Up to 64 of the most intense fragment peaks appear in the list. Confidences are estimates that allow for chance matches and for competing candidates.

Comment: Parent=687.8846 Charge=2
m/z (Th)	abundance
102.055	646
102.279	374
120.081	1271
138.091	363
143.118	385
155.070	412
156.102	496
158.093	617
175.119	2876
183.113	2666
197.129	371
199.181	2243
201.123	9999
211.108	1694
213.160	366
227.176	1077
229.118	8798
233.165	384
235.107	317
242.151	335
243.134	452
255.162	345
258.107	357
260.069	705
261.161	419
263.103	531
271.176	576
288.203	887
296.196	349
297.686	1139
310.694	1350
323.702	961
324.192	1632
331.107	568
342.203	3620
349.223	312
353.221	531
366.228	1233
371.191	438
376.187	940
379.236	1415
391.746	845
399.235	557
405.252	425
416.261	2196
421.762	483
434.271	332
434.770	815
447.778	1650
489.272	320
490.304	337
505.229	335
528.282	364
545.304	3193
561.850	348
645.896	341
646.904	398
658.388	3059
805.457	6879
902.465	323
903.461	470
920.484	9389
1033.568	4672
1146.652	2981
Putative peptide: EVLLDFIEQLR (confidence 99%)
PTMs: none; Chemical formula: C63H103N15O19; Monoisotopic mass: 1373.7555 Da; Precursor mass error: -0.6 ppm; Explained intensity: 79%; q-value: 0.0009; Neutral mass: 1373.755 Da
Peak labels: 175.12 -> y1, 288.20 -> y2, 416.26 -> y3, 545.30 -> y4, 658.39 -> y5, 805.46 -> y6, 920.48 -> y7, 1033.57 -> y8, 1146.65 -> y9, 229.12 -> b2, 342.20 -> b3, 158.09 -> y1-NH3, 271.18 -> y2-NH3, 399.24 -> y3-NH3, 528.28 -> y4-NH3, 902.47 -> y7-H2O, 903.46 -> y7-NH3, 211.11 -> b2-H2O, 324.19 -> b3-H2O, 102.06 -> a1, 201.12 -> a2, 199.18 -> LL-CO internal, 213.16 -> VL internal, 227.18 -> LL internal, 233.17 -> FI-CO internal, 235.11 -> DF-CO internal, 242.15 -> QL internal, 243.13 -> IE internal, 258.11 -> EQ internal, 261.16 -> FI internal, 263.10 -> DF internal, 371.19 -> IEQ internal, 376.19 -> LDF internal, 489.27 -> LLDF internal, 505.23 -> DFIE internal, 120.08 -> Imm-F

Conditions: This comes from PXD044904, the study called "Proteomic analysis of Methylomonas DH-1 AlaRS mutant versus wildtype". Sample origin: Methylomonas sp. Experimental condition: strain: DH-1; material: cells; medium: nitrate mineral salts medium with 20% methane. Peptides were generated by digestion with trypsin. Spectra were acquired by HCD fragmentation; the instrument was Q Exactive Plus.